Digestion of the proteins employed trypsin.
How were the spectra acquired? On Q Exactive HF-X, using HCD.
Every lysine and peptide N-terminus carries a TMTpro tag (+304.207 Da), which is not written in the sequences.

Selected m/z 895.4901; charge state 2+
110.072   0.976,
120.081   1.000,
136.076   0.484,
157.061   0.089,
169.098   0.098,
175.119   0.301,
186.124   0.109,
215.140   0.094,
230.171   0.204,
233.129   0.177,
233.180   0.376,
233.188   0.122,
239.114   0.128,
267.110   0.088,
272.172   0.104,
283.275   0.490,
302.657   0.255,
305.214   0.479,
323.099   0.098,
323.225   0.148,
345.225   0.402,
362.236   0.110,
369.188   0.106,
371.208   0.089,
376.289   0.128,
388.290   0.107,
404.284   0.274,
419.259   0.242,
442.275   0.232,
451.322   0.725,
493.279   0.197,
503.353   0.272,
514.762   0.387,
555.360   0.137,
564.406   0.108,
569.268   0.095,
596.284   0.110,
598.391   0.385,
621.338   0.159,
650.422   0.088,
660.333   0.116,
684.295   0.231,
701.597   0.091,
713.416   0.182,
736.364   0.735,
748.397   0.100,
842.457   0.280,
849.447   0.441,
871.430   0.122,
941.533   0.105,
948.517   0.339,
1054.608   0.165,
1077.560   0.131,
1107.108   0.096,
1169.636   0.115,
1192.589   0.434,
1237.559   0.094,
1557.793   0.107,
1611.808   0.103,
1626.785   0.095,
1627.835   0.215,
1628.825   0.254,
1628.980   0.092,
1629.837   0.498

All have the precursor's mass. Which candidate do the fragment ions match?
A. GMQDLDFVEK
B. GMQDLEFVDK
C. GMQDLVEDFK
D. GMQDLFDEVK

Best fit: C
Matches (b and y ions) = 9 for A, 9 for B, 15 for C and 9 for D.

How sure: 99%
Fragment ions: 451.32 [y1 +K] | 598.39 [y2 +F] | 713.42 [y3 +D] | 842.46 [y4 +E] | 941.53 [y5 +V] | 1054.61 [y6 +L] | 1169.64 [y7 +D] | 362.24 [b1 +G] | 493.28 [b2 +M] | 621.34 [b3 +Q] | 736.36 [b4 +D] | 849.45 [b5 +L] | 948.52 [b6 +V] | 1077.56 [b7 +E] | 1192.59 [b8 +D] | 120.08 [F immonium] | 305.21 [whole tag]